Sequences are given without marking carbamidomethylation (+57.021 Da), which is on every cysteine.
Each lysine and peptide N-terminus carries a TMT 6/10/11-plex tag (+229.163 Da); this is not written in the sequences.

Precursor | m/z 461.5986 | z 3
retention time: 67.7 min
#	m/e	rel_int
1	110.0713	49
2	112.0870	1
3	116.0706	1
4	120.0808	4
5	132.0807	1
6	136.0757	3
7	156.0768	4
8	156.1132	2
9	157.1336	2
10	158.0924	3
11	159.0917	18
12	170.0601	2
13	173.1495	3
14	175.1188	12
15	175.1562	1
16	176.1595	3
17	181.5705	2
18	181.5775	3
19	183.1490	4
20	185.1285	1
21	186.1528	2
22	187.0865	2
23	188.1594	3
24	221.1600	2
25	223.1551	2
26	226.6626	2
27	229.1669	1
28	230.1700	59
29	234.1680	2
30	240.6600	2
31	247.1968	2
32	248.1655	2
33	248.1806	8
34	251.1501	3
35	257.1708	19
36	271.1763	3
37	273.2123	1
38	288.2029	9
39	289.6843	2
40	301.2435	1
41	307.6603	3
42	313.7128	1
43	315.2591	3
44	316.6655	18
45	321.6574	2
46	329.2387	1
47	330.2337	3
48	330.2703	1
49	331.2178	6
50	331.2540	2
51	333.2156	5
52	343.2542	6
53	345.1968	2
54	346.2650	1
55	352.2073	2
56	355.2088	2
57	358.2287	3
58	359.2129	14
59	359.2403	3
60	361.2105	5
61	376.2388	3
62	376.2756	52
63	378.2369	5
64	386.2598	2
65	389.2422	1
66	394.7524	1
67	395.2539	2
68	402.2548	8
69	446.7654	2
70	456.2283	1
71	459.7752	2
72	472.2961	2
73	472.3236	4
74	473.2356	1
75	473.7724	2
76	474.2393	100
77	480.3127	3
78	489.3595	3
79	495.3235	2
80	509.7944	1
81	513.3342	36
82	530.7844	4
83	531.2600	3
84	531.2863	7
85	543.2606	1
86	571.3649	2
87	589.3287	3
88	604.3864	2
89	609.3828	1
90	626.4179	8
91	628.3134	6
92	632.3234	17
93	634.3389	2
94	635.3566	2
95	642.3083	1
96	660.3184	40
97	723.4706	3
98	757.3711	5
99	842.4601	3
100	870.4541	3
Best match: EDWPLHK
Conf.: near certain
Alternative assignments: none close
Calculated mass: 1381.7760 Da; Error: -1.5 ppm; Share of listed intensity explained: 66%; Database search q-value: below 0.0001; Order not fixed by the main ion series: none
Peak labels: 110.07 is immonium H, 159.09 is immonium W, 223.16 is int. LH-CO, 230.17 is tag ion, 251.15 is int. LH, 257.17 is y2²⁺, 313.71 is y3²⁺, 331.22 is a1, 359.21 is b1, 376.28 is y1, 446.77 is y5-NH3²⁺, 456.23 is b2-H2O, 474.24 is b2, 495.32 is y2-H2O, 513.33 is y2, 626.42 is y3, 632.32 is a3, 642.31 is b3-H2O, 660.32 is b3, 723.47 is y4, 757.37 is b4, 842.46 is a5, 870.45 is b5

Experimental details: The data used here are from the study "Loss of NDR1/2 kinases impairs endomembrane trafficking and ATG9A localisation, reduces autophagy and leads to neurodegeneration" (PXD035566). The sample material stems from Mus musculus. Hippocampus lysis, trypsin digestion, TMT 10-plex labelling, pooling, C18 cleanup, sequential TiO2/Fe-NTA phosphoenrichment (flow-through for total proteome), high-pH reversed-phase fractionation; DDA on Orbitrap Eclipse with HCD MS2 or SPS MS3. Conditions of this sample: strain: C57BL/6J background; material: hippocampus; time: postnatal day 20; extract: total proteome (phospho-enrichment flow-through), high-pH reversed-phase fraction; tmt mix: 5 control and 5 Ndr1/2 double knockout hippocampi; fraction: high-pH fraction 4. Proteins were proteolysed with trypsin. MS2 spectra: HCD, acquired on Orbitrap Eclipse.